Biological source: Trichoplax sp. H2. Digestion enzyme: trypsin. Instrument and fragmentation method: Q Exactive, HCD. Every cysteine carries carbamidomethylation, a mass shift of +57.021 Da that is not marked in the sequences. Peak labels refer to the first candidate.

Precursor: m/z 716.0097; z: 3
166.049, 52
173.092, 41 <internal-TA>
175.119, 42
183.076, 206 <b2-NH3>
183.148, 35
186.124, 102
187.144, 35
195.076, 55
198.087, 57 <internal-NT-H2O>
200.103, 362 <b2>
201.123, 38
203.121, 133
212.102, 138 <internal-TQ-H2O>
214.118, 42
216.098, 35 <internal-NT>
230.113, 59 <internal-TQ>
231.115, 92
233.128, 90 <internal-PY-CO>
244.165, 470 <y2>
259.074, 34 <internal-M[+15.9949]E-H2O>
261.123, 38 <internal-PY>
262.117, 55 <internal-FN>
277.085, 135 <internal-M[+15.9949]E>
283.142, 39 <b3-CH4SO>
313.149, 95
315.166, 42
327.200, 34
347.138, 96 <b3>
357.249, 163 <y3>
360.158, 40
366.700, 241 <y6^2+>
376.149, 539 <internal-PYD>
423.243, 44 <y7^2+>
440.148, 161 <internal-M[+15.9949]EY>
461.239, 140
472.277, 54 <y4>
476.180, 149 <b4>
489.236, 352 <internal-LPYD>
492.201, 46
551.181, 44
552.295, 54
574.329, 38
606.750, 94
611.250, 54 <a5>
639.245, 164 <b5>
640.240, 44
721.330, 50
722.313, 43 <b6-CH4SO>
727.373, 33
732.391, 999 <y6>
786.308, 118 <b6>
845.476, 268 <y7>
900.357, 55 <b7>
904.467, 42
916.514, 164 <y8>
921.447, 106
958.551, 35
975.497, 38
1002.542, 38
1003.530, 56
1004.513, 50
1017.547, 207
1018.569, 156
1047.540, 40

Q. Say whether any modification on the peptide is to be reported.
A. Yes: oxidation on M3.

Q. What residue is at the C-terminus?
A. Lysine, i.e. K.

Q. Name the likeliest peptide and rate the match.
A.
- AQM[+15.9949]EYFNTQTALPYDLPK: 99%

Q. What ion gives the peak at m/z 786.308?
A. m/z 786.308 is b6: the first 6 residues (AQMEYF), charge 1+.

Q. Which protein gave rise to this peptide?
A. Aminopeptidase (TRIADDRAFT_36517, B3S7T8, Trichoplax adhaerens), residues 243 to 260.